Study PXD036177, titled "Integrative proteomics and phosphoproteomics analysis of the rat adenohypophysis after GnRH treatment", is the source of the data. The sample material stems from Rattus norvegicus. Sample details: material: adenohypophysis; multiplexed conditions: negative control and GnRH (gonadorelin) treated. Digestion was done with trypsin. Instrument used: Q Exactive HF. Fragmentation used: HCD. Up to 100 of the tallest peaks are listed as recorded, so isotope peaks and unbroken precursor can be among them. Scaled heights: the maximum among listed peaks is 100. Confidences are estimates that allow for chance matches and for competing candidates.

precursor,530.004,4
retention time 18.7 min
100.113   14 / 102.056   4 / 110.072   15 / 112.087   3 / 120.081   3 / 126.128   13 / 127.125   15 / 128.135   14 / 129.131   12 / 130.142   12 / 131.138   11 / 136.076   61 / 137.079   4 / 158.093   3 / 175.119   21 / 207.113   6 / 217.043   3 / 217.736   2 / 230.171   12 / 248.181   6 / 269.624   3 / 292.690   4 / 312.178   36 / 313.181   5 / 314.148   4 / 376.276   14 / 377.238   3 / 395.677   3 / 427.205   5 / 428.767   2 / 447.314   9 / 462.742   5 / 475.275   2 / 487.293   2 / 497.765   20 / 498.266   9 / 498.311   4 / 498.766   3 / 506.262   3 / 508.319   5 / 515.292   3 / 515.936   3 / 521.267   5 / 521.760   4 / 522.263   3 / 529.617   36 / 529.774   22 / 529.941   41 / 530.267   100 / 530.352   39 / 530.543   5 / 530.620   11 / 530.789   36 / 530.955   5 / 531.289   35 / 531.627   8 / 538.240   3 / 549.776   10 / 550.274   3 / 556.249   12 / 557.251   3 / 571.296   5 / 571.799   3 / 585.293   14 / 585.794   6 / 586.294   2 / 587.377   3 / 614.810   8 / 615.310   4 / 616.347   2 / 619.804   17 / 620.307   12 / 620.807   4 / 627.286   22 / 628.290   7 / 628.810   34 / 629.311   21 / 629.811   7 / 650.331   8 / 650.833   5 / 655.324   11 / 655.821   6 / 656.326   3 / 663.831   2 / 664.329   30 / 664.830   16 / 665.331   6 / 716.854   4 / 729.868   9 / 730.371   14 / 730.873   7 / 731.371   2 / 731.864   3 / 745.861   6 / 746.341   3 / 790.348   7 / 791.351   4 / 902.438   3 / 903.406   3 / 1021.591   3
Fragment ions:
102.056 → immonium E
110.072 → immonium H
112.087 → immonium R-17
126.128 → tag reporter
127.125 → tag reporter
128.135 → tag reporter
129.131 → tag reporter
130.142 → tag reporter
131.138 → tag reporter
136.076 → immonium Y
137.079 → immonium Y iso1
158.093 → y1-17
175.119 → y1
230.171 → cleaved tag
269.624 → y4-18^2
312.178 → y2
313.181 → y2 iso1
314.148 → y5^2
395.677 → y6^2
427.205 → y3
462.742 → b5^2
506.262 → b6^2
538.240 → y4-18
549.776 → b7^2
550.274 → b7^2 iso1
556.249 → y4
557.251 → y4 iso1
585.293 → b8^2
585.794 → b8^2 iso1
586.294 → b8^2 iso2
619.804 → b9-18^2
620.307 → b9-18^2 iso1
620.807 → b9-18^2 iso2
627.286 → y5
628.290 → y5 iso1
628.810 → b9^2
629.311 → b9^2 iso1
629.811 → b9^2 iso2
655.324 → b10-18^2
655.821 → b10-18^2 iso1
656.326 → b10-18^2 iso2
664.329 → b10^2
664.830 → b10^2 iso1
665.331 → b10^2 iso2
745.861 → b11^2
790.348 → y6
791.351 → y6 iso1
903.406 → b14^2
Proposed peptides:
1. [TMT6plex]-YRPYDSSASAYAEN[Deamidated]HR - 0.99
Molecular formula: C89[13C]4H134N25[15N]O31
Monoisotopic mass: 2115.9813 Da
Explained intensity: 49%
Neutral mass: 2115.987 Da
Residues the ladder does not order: Y1-D5